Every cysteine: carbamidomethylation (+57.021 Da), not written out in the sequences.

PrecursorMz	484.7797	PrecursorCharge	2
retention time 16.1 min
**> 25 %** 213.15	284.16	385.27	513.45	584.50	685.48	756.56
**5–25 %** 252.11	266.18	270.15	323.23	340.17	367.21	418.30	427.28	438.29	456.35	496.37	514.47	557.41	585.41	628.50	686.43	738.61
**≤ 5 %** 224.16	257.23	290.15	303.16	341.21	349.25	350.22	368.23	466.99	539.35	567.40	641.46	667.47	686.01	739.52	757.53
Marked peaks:
303.16 y2 +RK
513.45 y4 +PL
257.23 y4^2
584.50 y5 +A
685.48 y6 +T
756.56 y7 +A
427.28 y8^2 +P
213.15 b2 +DP
284.16 b3 +A
385.27 b4 +T
456.35 b5 +A
496.37 y4-NH3
567.40 y5-NH3
667.47 y6-H2O
738.61 y7-H2O
418.30 y8-H2O^2
266.18 b3-H2O
367.21 b4-H2O
438.29 b5-H2O
368.23 b4-H2O isotope
514.47 y4 isotope
585.41 y5 isotope
757.53 y7 isotope
Assignment: DPATAPLRK 99%
PTMs: none | Theoretical neutral mass: 967.5451 Da | Precursor error: -0.2 ppm | Protein's organism: Homo sapiens | Residues whose order the peaks leave open: P6-L7, R8-K9

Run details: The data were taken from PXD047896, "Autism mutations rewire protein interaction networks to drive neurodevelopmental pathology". Organism of origin: Homo sapiens. The sample: method: Orbitrap Fusion Lumos, label-free. The protease used was trypsin. Ion dissociation was performed by HCD. Low-resolution MS/MS; allow 0.5 m/z on fragment masses.